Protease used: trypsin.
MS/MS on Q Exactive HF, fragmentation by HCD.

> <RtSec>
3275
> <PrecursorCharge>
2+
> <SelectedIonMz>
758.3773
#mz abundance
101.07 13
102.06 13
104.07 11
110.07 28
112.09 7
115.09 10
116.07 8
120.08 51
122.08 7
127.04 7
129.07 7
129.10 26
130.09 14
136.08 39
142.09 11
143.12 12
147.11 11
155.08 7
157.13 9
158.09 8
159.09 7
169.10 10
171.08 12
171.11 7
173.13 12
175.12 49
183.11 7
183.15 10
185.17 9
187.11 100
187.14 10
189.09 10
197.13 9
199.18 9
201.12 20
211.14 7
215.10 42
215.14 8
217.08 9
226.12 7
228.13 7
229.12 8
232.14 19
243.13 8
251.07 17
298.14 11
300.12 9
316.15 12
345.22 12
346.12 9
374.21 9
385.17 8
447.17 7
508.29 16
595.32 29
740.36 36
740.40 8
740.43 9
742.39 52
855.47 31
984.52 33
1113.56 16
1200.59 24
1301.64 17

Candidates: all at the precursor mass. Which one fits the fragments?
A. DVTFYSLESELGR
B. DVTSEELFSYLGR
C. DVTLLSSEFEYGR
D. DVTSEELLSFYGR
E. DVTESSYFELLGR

(B)
Count the b and y ions that match: 7 for A, 13 for B, 6 for C, 10 for D and 8 for E.

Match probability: 99%
Fragment matches: 102.06 is imm(E), 112.09 is imm(R-NH3), 120.08 is imm(F), 136.08 is imm(Y), 143.12 is int LG-CO, 158.09 is y1-NH3, 171.08 is int TS-H2O, 171.11 is int LG, 173.13 is int VT-CO, 175.12 is y1, 183.11 is int VT-H2O, 187.11 is a2, 189.09 is int TS, 201.12 is int VT, 215.10 is b2, 215.14 is int EL-CO, 217.08 is int SE, 232.14 is y2, 243.13 is int EL, 298.14 is b3-H2O, 316.15 is b3, 345.22 is y3, 346.12 is int SEE, 385.17 is b4-H2O, 447.17 is int TSEE, 508.29 is y4, 595.32 is y5, 742.39 is y6, 855.47 is y7, 984.52 is y8, 1113.56 is y9, 1200.59 is y10, 1301.64 is y11